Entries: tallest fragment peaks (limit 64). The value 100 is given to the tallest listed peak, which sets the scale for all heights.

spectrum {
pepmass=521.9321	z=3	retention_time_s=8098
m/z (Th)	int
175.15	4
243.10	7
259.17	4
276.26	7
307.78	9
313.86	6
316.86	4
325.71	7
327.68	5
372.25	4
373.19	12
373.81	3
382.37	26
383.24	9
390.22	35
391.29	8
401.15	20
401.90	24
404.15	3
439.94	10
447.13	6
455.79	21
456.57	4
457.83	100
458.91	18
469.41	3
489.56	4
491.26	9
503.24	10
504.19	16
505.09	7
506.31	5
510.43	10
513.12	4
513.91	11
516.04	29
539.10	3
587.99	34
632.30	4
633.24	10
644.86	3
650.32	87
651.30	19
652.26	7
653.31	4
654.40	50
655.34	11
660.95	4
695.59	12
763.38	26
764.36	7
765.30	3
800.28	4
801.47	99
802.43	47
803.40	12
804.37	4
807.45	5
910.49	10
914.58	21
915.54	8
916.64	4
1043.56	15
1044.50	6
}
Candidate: [+229.1629]-NFYFLEMNTR
P(correct): 99%
Mass error: -0.6 ppm
Bonds covered: 8 of 9
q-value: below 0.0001
From protein: Propionyl-CoA carboxylase alpha chain, mitochondrial (PCCA, P05165)
Organism: Homo sapiens
Fragment matches:
mz,ion
175.15,y1+
259.17,y2-NH3+
276.26,y2+
325.71,y5++
372.25,y3-H2O+
373.19,y3-NH3+ or y6-H2O++
382.37,y6++
390.22,y3+
391.29,y3+ isotope
455.79,y7++
457.83,b5++
491.26,b2+
503.24,y4-H2O+
504.19,y4-NH3+
505.09,y4-NH3+ isotope
516.04,precursor-H2O+++
587.99,b7++
632.30,y5-H2O+
644.86,b8++
650.32,y5+
651.30,y5+ isotope
654.40,b3+
655.34,b3+ isotope
695.59,b9++
763.38,y6+
764.36,y6+ isotope
801.47,b4+
802.43,b4+ isotope
910.49,y7+
914.58,b5+
915.54,b5+ isotope
1043.56,b6+
1044.50,b6+ isotope

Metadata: Sample species: Homo sapiens. The digesting enzyme was trypsin. The fragmentation method was CID, and the measurements were made on Orbitrap Fusion. Fragment masses are of low resolution, good to about 0.5 m/z.